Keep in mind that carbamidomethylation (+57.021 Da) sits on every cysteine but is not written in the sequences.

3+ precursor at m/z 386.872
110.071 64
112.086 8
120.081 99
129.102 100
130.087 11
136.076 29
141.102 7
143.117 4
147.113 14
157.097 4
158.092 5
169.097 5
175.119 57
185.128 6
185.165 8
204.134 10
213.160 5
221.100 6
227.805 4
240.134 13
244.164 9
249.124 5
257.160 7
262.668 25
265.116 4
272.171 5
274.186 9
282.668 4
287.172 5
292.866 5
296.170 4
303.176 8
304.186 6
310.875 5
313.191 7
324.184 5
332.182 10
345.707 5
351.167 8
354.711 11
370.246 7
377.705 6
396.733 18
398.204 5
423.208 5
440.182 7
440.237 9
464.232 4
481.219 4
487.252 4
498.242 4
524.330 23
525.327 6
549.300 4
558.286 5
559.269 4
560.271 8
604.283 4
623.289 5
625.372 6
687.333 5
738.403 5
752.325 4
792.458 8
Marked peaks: y1+ 175.119, y2+ 303.176, y3+ 440.237, y6+ 738.403, y1-NH3+ 158.092, y3-NH3+ 423.208, b2-H2O+ 240.134, Imm-H 110.071, Imm-R-NH3 112.086, Imm-Y 136.076
Peptide call: KEYNALHQR, high, 99%
Modifications: none; Chemical formula: C50H79N17O15; Calculated mass: 1157.5942 Da; Cleavages seen: 4 of 8; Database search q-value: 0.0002; Order not fixed by the main ion series: K1-Y3, N4-L6

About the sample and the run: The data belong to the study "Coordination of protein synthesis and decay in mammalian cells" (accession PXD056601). The sample originates from Mus musculus. The protein sample was treated with trypsin for digestion. The peptide ions were fragmented by HCD; the mass spectrometer was Orbitrap Exploris 480.